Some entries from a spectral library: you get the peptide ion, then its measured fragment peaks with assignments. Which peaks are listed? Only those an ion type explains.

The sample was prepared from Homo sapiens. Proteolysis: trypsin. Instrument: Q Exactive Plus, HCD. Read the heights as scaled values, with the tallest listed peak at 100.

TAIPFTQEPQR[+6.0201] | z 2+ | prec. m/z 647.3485
• 1008.52 ... 100% y8
• 173.09 ... 37% b2
• 764.40 ... 33% y6
• 504.76 ... 30% y8^2+
• 217.13 ... 19% int. PF-CO
• 911.47 ... 19% y7
• 145.10 ... 14% a2
• 495.76 ... 14% y8-H2O^2+
• 406.25 ... 13% y3
• 245.13 ... 11% int. PF
• 663.35 ... 8% y5
• 535.29 ... 6% y4
• 181.14 ... 5% y1
• 286.18 ... 5% b3
• 603.28 ... 3% int. PFTQE
• 346.18 ... 3% int. PFT
• 991.50 ... 3% y8-NH3
• 456.24 ... 3% y7^2+
• 561.31 ... 2% y9^2+
• 389.23 ... 2% y3-NH3
• 447.23 ... 2% y7-H2O^2+
• 893.45 ... 2% y7-H2O
• 990.51 ... 2% y8-H2O
• 474.24 ... 1% int. PFTQ
Certainty: 99%

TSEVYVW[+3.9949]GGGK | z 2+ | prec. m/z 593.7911
• 770.38 ... 100% y7
• 300.12 ... 68% b3-H2O
• 136.08 ... 63% immonium Y
• 161.09 ... 60% a2
• 171.08 ... 55% b2-H2O
• 189.09 ... 54% b2
• 508.25 ... 50% y5
• 869.45 ... 44% y8
• 318.18 ... 42% y4
• 607.32 ... 40% y6
• 318.13 ... 34% b3
• 998.49 ... 24% y9
• 491.23 ... 22% y5-NH3
• 201.12 ... 22% int. EV-CO
• 217.08 ... 20% int. SE
• 263.14 ... 19% int. VY
• 235.14 ... 17% int. VY-CO
• 129.10 ... 17% y1-H2O
• 261.16 ... 16% y3
• 199.07 ... 15% int. SE-H2O
• 229.12 ... 14% int. EV
• 980.49 ... 11% y9-H2O
• 147.11 ... 10% y1
• 204.13 ... 8% y2
• 316.15 ... 8% int. SEV
Certainty: 90%

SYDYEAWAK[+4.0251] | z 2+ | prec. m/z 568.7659
• 223.11 ... 100% a2
• 136.08 ... 25% immonium Y
• 886.42 ... 24% y7
• 251.10 ... 14% b2
• 479.18 ... 10% int. DYEA
• 279.10 ... 10% int. YD
• 771.40 ... 10% y6
• 408.14 ... 9% int. DYE
• 408.25 ... 9% y3
• 479.29 ... 8% y4
• 222.18 ... 7% y2
• 366.13 ... 7% b3
• 159.09 ... 5% immonium W
• 151.14 ... 5% y1
• 364.15 ... 4% int. YEA
• 133.13 ... 3% y1-H2O
• 293.11 ... 3% int. YE
• 134.11 ... 2% y1-NH3
• 590.33 ... 2% y5-H2O
• 387.17 ... 2% int. EAW
• 868.42 ... 1% y7-H2O
Certainty: 99%

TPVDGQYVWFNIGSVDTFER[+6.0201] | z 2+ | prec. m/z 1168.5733
• 1476.72 ... 100% y12
• 1290.65 ... 54% y11
• 916.45 ... 46% y8
• 1143.58 ... 41% y10
• 1575.79 ... 41% y13
• 558.30 ... 33% y4
• 1738.86 ... 28% y14
• 598.28 ... 22% b6
• 761.35 ... 20% b7
• 860.41 ... 20% b8
• 199.11 ... 18% b2
• 1924.94 ... 17% y16 iso1
• 1029.53 ... 15% y9
• 171.11 ... 15% a2
• 312.15 ... 15% int. PVD
• 580.27 ... 15% b6-H2O
• 413.20 ... 15% b4
• 497.24 ... 14% int. PVDGQ
• 181.14 ... 14% y1
• 298.18 ... 14% b3
• 743.34 ... 12% b7-H2O
• 673.33 ... 11% y5
• 1923.94 ... 10% y16
• 2038.98 ... 10% y17
• 660.30 ... 9% int. PVDGQY
• 733.35 ... 9% a7
• 301.12 ... 9% int. DGQ
• 842.41 ... 8% b8-H2O
• 859.43 ... 8% y7
• 843.40 ... 8% b8-NH3
• 464.18 ... 8% int. DGQY
• 470.23 ... 7% b5
• 169.13 ... 7% int. PV-CO
• 197.13 ... 6% int. PV
• 772.39 ... 6% y6
• 280.16 ... 6% b3-H2O
Certainty: 99%

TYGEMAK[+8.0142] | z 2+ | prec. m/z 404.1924
• 237.12 ... 100% a2
• 543.27 ... 61% y5
• 136.08 ... 54% immonium Y
• 226.16 ... 20% y2
• 706.33 ... 14% y6
• 155.13 ... 13% y1
• 318.11 ... 13% int. GEM
• 357.21 ... 12% y3
• 104.05 ... 12% immonium M
• 102.06 ... 8% immonium E
• 137.12 ... 8% y1-H2O
• 265.12 ... 7% b2
• 350.13 ... 5% int. YGE
Certainty: 99%

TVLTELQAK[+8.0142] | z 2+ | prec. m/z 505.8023
• 201.12 ... 100% b2
• 173.13 ... 66% a2
• 810.48 ... 19% y7
• 137.12 ... 11% y1-H2O
• 697.40 ... 11% y6
• 155.13 ... 8% y1
• 183.11 ... 7% b2-H2O
• 467.31 ... 5% y4
• 785.45 ... 5% b7
Certainty: 99%